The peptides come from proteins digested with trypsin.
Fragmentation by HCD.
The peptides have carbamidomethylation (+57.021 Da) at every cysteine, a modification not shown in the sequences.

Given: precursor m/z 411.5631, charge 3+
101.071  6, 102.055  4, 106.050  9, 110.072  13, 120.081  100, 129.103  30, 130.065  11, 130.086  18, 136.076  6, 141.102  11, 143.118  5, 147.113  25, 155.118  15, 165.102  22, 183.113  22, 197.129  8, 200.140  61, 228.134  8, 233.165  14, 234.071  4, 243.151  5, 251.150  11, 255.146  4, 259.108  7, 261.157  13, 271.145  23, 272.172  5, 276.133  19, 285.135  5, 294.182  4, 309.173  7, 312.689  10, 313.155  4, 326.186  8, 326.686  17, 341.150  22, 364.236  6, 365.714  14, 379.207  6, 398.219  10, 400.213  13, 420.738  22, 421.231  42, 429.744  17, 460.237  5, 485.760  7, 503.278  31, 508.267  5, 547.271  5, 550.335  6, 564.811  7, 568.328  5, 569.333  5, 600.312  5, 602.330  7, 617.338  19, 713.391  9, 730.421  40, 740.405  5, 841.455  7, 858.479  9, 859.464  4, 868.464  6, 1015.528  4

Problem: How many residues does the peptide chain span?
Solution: It has 10 residues.

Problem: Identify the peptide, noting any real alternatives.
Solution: NLFQLARENK
Assignment confidence: confident, 99%
Close rivals: n/a

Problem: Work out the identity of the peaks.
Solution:
* 101.071 = imm Q
* 102.055 = imm E
* 120.081 = imm F
* 129.103 = y1-H2O
* 130.086 = y1-NH3
* 147.113 = y1
* 200.140 = a2
* 228.134 = b2
* 261.157 = y2
* 276.133 = int. FQ
* 309.173 = y5^2
* 365.714 = y6^2
* 420.738 = y7-H2O^2
* 421.231 = y7-NH3^2
* 429.744 = y7^2
* 503.278 = y8^2
* 600.312 = y5-NH3
* 617.338 = y5
* 713.391 = y6-NH3
* 730.421 = y6
* 841.455 = y7-NH3
* 858.479 = y7

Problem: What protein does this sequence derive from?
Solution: Vacuolar protein sorting-associated protein 4B (VPS4B, O75351), residues 218 to 227.

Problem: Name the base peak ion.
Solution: Assignment for m/z 120.081: imm F, i.e. the immonium ion of phenylalanine.